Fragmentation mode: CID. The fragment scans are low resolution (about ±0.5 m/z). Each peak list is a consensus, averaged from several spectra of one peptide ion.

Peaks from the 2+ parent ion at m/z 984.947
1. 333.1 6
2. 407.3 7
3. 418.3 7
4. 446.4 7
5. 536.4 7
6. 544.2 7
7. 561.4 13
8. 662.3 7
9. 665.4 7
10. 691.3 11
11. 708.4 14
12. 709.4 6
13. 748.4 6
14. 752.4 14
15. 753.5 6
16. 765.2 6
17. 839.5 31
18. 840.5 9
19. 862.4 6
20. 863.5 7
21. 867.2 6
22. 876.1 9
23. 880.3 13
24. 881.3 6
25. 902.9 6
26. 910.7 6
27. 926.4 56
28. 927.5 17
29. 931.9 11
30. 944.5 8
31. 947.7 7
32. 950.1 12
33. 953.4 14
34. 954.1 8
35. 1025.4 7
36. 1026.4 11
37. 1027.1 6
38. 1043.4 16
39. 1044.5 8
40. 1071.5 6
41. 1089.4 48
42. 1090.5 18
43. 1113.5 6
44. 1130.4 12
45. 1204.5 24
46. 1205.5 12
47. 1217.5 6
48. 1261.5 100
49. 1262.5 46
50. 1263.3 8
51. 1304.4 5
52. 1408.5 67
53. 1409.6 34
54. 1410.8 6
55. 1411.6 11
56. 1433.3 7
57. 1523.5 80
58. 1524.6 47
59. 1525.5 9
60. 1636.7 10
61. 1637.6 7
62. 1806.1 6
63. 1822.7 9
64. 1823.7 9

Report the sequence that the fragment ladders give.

A neutral mass of 1967.879 Da follows from the precursor at m/z 984.947 with charge 2+.

The y series is read from the C-terminus and starts from water plus a proton (19.018):
y? 407.3: +388.3 = an unassigned stretch
y? 536.4: +129.1 = E
y? 665.4: +129.0 = E
y? 752.4: +87.0 = S
y? 839.5: +87.1 = S
y? 926.4: +86.9 = S
y? 1089.4: +163.0 = Y
y? 1204.5: +115.1 = D
y? 1261.5: +57.0 = G
y? 1408.5: +147.0 = F
y? 1523.5: +115.0 = D
y? 1636.7: +113.2 = L/I
From the end of the y ladder to the whole peptide (MH+): 332.2 = an unassigned stretch

We read the b series from the N-terminus, starting from a proton (1.007):
b? 333.1: +332.1 = an unassigned stretch
b? 446.4: +113.3 = L/I
b? 561.4: +115.0 = D
b? 708.4: +147.0 = F
b? 765.2: +56.8 = G
b? 880.3: +115.1 = D
b? 1043.4: +163.1 = Y
b? 1130.4: +87.0 = S
b? 1217.5: +87.1 = S
b? 1304.4: +86.9 = S
b? 1822.7: +518.3 = an unassigned stretch
The gap from the last b ion to the whole peptide (MH+, less water) is 128.2, which corresponds to K/Q

Given the precursor mass, the b ion at 1822.7 and the y ion at 407.3 break bonds that are 260.1 apart: possibly E + M, or F + L/I, or L/I + M(+15.99), or P + Y

Together the steps give (332.1 Da)LDFGDYSSSEE(260.1 Da)(K/Q), with each open stretch written as its mass. L stands for leucine or isoleucine, which have the same mass.

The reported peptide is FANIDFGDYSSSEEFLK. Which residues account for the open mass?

332.1 = FAN (calculated 332.148)
260.1 = FL (calculated 260.152)
Its calculated mass is 1967.879 Da, and the precursor gives 1967.879.

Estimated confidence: near certain, 99%
Identified fragments: b3 (333.1); y3 (407.3); a4 (418.3); b4 (446.4); y4 (536.4); b5-NH3 (544.2); b5 (561.4); y5 (665.4); b6-NH3 (691.3); b6 (708.4); b6 isotope (709.4); b7-NH3 (748.4); y6 (752.4); y6 isotope (753.5); b7 (765.2); y7 (839.5); y7 isotope (840.5); b8-H2O (862.4); b8-NH3 (863.5); y15(2+) (876.1); b8 (880.3); b8 isotope (881.3); y8 (926.4); y8 isotope (927.5); b9-H2O (1025.4); b9-NH3 (1026.4); b9 (1043.4); b9 isotope (1044.5); y9-H2O (1071.5); y9 (1089.4); y9 isotope (1090.5); b10-NH3 (1113.5); b10 (1130.4); y10 (1204.5); y10 isotope (1205.5); b11 (1217.5); y11 (1261.5); y11 isotope (1262.5); b12 (1304.4); y12 (1408.5); y12 isotope (1409.6); y13 (1523.5); y13 isotope (1524.6); y14 (1636.7); y14 isotope (1637.6); b16 (1822.7); b16 isotope (1823.7)